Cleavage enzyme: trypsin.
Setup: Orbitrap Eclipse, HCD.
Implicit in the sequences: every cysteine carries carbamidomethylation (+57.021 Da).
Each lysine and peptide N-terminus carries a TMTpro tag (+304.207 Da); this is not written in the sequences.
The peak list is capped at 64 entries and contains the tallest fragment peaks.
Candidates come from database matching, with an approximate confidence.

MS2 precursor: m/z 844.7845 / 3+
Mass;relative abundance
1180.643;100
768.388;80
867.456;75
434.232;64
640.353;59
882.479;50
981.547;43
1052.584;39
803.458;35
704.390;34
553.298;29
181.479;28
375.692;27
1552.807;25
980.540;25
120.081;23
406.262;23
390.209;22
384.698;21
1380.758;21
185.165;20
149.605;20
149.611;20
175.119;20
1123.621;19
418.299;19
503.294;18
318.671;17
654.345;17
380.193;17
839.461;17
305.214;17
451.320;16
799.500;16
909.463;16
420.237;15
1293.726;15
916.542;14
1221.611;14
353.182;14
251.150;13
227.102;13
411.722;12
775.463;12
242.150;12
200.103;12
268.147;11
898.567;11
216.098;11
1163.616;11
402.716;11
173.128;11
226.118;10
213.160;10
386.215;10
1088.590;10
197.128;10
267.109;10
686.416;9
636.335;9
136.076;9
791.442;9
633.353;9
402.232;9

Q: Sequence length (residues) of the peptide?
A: It has 21 residues.

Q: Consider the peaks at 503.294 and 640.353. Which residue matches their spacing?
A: The gap equals 137.059 and corresponds to histidine (H), which has a residue mass of 137.059.

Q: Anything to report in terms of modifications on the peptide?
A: Yes. On the peptide: oxidation on M2.

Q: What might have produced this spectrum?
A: TM[+15.9949]TNVLGDSIGAAVIEHLSQR
Certainty: 99%

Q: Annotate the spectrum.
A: y1 = 175.119 | y3 = 390.209 | y4 = 503.294 | y5 = 640.353 | y7 = 882.479 | y8 = 981.547 | y9 = 1052.584 | y10 = 1123.621 | y11 = 1180.643 | y12 = 1293.726 | y13 = 1380.758 | y15 = 1552.807 | b1 = 406.262 | b2 = 553.298 | b3 = 654.345 | b4 = 768.388 | b5 = 867.456 | b6 = 980.540 | y11-NH3 = 1163.616 | b3-H2O = 636.335 | b4-CH4SO = 704.390 | b5-CH4SO = 803.458 | b6-CH4SO = 916.542 | b8-CH4SO = 1088.590 | b9-H2O = 1221.611 | a5 = 839.461 | int(VL-CO) = 185.165 | int(GAA) = 200.103 | int(VL) = 213.160 | int(TN) = 216.098 | int(IGA) = 242.150 | int(HL) = 251.150 | int(EH) = 267.109 | int(IEH) = 380.193 | whole tag = 305.214

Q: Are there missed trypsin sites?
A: No site was missed.